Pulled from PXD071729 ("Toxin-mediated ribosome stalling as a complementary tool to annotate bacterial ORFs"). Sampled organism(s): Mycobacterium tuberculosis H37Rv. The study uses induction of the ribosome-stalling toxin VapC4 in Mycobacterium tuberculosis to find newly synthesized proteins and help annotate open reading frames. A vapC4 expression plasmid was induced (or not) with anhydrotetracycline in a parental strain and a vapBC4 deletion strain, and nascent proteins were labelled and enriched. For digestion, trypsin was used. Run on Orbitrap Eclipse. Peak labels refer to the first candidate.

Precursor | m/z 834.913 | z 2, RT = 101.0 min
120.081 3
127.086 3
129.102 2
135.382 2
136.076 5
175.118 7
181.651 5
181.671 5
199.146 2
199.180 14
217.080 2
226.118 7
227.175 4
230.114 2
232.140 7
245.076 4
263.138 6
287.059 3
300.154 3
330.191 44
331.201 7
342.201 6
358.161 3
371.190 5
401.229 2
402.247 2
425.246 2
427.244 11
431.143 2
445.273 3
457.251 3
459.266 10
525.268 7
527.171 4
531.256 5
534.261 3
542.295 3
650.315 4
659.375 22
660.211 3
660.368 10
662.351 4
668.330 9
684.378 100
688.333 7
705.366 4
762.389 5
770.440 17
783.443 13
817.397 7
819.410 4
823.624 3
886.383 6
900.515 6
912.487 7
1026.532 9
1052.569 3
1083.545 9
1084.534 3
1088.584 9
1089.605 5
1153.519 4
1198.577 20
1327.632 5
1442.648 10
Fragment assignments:
m/z 175.118: y1
m/z 199.180: a2
m/z 217.080: int. DE-CO
m/z 226.118: int. PQ
m/z 227.175: b2
m/z 232.140: y2
m/z 245.076: int. DE
m/z 342.201: b3
m/z 358.161: int. LDE
m/z 402.247: y4
m/z 459.266: y5
m/z 684.378: y7
m/z 783.443: y8
m/z 886.383: b8
m/z 912.487: y9
m/z 1026.532: y10
m/z 1083.545: y11
m/z 1198.577: y12
m/z 1327.632: y13
m/z 1442.648: y14
Likeliest peptide: ILDEN[+0.9840]GNEVPQGAVGR, probability 98%
Chemical formula: C69H113N21O27; Matched intensity: 47%; Organism: Mycobacterium tuberculosis; Measured neutral mass: 1667.811 Da; Order not fixed by the main ion series: P10-Q11, A13-V14